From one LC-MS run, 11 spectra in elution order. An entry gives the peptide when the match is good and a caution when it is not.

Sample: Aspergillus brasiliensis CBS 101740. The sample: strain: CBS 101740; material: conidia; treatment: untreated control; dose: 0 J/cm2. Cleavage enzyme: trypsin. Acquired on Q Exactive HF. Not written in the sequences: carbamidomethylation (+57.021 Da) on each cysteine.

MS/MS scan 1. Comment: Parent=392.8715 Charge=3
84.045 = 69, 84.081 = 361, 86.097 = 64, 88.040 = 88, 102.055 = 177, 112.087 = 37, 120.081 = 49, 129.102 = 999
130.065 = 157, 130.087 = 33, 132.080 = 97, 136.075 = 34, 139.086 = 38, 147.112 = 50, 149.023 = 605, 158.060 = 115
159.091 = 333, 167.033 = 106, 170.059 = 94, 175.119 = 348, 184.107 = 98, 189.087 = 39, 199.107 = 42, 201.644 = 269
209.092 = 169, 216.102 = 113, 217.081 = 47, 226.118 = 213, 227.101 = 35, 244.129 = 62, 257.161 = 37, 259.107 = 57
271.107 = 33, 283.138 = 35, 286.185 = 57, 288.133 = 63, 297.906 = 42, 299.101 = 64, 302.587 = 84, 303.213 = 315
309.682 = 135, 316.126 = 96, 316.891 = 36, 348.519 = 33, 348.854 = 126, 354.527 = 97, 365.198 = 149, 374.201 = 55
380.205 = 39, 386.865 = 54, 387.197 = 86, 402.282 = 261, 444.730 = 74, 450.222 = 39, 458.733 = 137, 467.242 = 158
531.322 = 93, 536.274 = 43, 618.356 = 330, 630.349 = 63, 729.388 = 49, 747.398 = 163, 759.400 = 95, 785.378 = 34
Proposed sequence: DKWESEVKR
Posterior probability: 99%
Mods: none
Chemical formula: C51H81N15O17
Error: -0.7 ppm
Source protein: linoleate 8R-lipoxygenase (ASPBRDRAFT_127895, A0A1L9UH05)
Observed mass: 1175.593 Da
Labelled peaks: 84.045 = E-H2O immonium; 84.081 = K-NH3 immonium; 88.040 = a_1; 102.055 = E immonium; 112.087 = R-NH3 immonium; 159.091 = W immonium; 175.119 = y_1; 189.087 = internal ES-CO; 201.644 = y_3²⁺; 217.081 = internal ES; 226.118 = b_2-H2O; 227.101 = b_2-NH3; 244.129 = b_2; 257.161 = y_4-H2O²⁺; 286.185 = y_2-NH3; 288.133 = internal WE-CO; 303.213 = y_2; 309.682 = y_5²⁺; 316.126 = internal WE; 354.527 = y_8³⁺; 365.198 = y_6-H2O²⁺; 374.201 = y_6²⁺; 386.865 = precursor-H2O³⁺; 387.197 = precursor-NH3³⁺; 402.282 = y_3; 458.733 = y_7-NH3²⁺; 467.242 = y_7²⁺; 531.322 = y_4; 618.356 = y_5; 729.388 = y_6-H2O; 747.398 = y_6

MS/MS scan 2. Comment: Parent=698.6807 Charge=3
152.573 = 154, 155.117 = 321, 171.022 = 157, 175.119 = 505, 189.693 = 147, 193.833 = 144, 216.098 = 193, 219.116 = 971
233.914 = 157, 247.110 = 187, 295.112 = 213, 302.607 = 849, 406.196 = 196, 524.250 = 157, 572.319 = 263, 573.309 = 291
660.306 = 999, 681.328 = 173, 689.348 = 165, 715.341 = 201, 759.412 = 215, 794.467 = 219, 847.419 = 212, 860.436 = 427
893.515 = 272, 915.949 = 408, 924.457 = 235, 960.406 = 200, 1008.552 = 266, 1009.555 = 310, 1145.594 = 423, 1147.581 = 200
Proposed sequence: M(ox)VQSDTASIHDVTVQYRK
Posterior probability: 90%
Mods: oxidation on M1
Chemical formula: C88H144N26O31S
Error: -0.4 ppm
Source protein: Nephrocystin 3-like N-terminal domain-containing protein (ASPBRDRAFT_211648, A0A1L9U3L0)
Observed mass: 2093.020 Da
Labelled peaks: 219.116 = a_2; 247.110 = b_2; 573.309 = y_9²⁺; 759.412 = y_13²⁺; 794.467 = y_6; 860.436 = y_15²⁺; 893.515 = y_7; 915.949 = y_16-NH3²⁺; 924.457 = y_16²⁺; 1008.552 = y_8; 1009.555 = y_8 13C; 1145.594 = y_9

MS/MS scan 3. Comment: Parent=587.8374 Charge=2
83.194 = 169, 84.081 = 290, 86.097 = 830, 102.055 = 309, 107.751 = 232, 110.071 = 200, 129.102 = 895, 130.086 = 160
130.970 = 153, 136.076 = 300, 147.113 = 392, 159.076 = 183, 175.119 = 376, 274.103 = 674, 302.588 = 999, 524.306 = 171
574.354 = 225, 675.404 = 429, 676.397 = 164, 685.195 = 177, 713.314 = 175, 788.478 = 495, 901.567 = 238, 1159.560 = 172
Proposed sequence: SGELLTGELKK
Posterior probability: 99%
Mods: none
Chemical formula: C51H91N13O18
Error: -0.2 ppm
Source protein: Tryptophan--tRNA ligase, cytoplasmic (ASPBRDRAFT_130929, A0A1L9UCY0)
Observed mass: 1173.660 Da
Labelled peaks: 84.081 = K-NH3 immonium; 86.097 = L/I immonium; 102.055 = E immonium; 129.102 = y_1-H2O; 130.086 = y_1-NH3; 147.113 = y_1; 159.076 = internal TG; 274.103 = b_3; 574.354 = y_5; 675.404 = y_6; 788.478 = y_7; 901.567 = y_8

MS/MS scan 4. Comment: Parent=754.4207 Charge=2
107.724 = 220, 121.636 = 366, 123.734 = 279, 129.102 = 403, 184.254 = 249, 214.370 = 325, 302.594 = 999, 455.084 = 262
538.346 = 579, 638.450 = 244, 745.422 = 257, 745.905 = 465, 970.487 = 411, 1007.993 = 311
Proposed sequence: RQLNLTEDHLLR
Posterior probability: 60%
Observed mass: 1506.827 Da
Labelled peaks: 538.346 = y_4; 745.422 = precursor-H2O²⁺; 745.905 = precursor-NH3²⁺; 970.487 = b_8

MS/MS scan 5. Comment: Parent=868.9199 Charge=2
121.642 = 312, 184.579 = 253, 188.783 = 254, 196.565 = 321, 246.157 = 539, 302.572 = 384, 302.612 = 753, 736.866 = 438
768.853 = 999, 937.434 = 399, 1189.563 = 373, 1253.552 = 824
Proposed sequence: ISPSVGCVM(ox)TGSIADAR
Posterior probability: 90%
Mods: oxidation on M9
Chemical formula: C70H121N21O26S2
Error: +1.1 ppm
Source protein: Proteasome subunit alpha type (ASPBRDRAFT_51778, A0A1L9UWU6)
Observed mass: 1735.825 Da
Labelled peaks: 246.157 = y_2; 736.866 = y_15-CH4SO²⁺; 768.853 = y_15²⁺; 937.434 = y_9; 1189.563 = y_12-CH4SO; 1253.552 = y_12

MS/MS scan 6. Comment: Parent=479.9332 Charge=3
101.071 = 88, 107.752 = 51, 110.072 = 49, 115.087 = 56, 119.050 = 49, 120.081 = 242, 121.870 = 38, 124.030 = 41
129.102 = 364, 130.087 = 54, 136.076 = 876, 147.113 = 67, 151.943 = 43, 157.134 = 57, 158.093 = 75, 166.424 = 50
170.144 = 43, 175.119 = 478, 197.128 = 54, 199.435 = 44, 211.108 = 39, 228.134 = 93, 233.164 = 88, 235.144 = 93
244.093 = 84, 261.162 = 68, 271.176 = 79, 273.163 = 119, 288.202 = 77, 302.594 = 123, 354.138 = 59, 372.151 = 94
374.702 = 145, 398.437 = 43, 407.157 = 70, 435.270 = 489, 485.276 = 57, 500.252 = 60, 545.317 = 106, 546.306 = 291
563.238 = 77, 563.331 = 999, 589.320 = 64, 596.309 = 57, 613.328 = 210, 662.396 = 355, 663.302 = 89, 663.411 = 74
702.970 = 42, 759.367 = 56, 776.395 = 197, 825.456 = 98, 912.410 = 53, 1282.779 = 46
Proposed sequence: LKQDGAYVQFLR
Posterior probability: 95%
Mods: none
Chemical formula: C66H104N18O18
Error: +0.1 ppm
Source protein: Uncharacterized protein (ASPBRDRAFT_186543, A0A1L9U6M8)
Observed mass: 1436.778 Da
Labelled peaks: 101.071 = Q immonium; 120.081 = F immonium; 136.076 = Y immonium; 158.093 = y_1-NH3; 175.119 = y_1; 228.134 = internal VQ; 233.164 = internal FL-CO; 244.093 = internal QD; 261.162 = internal FL; 271.176 = y_2-NH3; 288.202 = y_2; 372.151 = internal QDGA; 407.157 = internal DGAY; 435.270 = y_3; 485.276 = b_4; 545.317 = y_4-H2O; 546.306 = y_4-NH3; 563.331 = y_4; 596.309 = b_6-NH3; 613.328 = b_6; 662.396 = y_5; 759.367 = b_7-NH3; 776.395 = b_7; 825.456 = y_6

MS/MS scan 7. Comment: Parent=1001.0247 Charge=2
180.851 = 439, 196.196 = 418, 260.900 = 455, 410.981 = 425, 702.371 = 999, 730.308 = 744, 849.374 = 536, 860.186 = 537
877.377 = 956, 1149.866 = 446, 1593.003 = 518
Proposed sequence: GDSVYAHFPLVIPSENKK
Posterior probability: 60%
Observed mass: 2000.035 Da
Labelled peaks: 702.371 = y_6; 730.308 = b_7; 877.377 = b_8

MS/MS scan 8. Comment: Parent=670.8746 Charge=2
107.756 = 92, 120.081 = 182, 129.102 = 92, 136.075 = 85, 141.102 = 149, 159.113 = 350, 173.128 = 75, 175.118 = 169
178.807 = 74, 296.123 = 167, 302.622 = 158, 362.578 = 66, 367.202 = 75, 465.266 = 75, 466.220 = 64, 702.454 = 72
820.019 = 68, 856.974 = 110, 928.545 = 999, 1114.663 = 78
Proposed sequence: EPSVPETISILR
Posterior probability: 90%
Mods: none
Chemical formula: C59H101N15O20
Error: -0.1 ppm
Source protein: Clp R domain-containing protein (ASPBRDRAFT_442369, A0A1L9URA5)
Observed mass: 1339.735 Da
Labelled peaks: 175.118 = y_1; 296.123 = b_3-H2O; 702.454 = y_6; 928.545 = y_8; 1114.663 = y_10

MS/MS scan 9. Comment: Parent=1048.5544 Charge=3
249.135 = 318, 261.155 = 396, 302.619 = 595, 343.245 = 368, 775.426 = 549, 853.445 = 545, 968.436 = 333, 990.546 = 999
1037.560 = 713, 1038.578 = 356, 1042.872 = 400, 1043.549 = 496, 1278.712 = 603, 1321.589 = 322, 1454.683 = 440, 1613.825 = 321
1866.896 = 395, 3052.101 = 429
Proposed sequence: RVAYSLYLAQLYEQNNQVSKAETVLSR
Posterior probability: 60%
Observed mass: 3142.641 Da
Labelled peaks: 775.426 = y_7; 853.445 = b_7; 990.546 = y_9; 1037.560 = b_9; 1042.872 = precursor-NH3³⁺; 1278.712 = b_11

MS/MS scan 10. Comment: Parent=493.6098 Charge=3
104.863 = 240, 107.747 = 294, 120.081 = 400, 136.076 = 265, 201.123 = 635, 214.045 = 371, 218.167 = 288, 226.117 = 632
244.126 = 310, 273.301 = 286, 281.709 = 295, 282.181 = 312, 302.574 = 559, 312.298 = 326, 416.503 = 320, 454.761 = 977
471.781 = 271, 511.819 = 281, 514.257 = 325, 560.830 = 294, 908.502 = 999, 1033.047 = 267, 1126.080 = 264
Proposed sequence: GSVVDIPALIHAMR
Posterior probability: 60%
Observed mass: 1477.808 Da
Labelled peaks: 226.117 = b_3-H2O; 244.126 = b_3; 282.181 = internal IPA; 454.761 = y_8²⁺; 514.257 = y_4; 908.502 = y_8

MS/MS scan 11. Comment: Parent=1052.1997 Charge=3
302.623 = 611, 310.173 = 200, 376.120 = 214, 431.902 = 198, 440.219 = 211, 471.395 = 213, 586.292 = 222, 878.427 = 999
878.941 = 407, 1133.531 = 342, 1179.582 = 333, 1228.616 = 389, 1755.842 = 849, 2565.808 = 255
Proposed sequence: ELNTQIVIDEMIPLFQHLATDEQDSVR
Posterior probability: 60%
Observed mass: 3153.577 Da
Labelled peaks: 586.292 = y_5-H2O; 878.427 = y_15²⁺; 1133.531 = y_10; 1228.616 = y_21²⁺; 1755.842 = y_15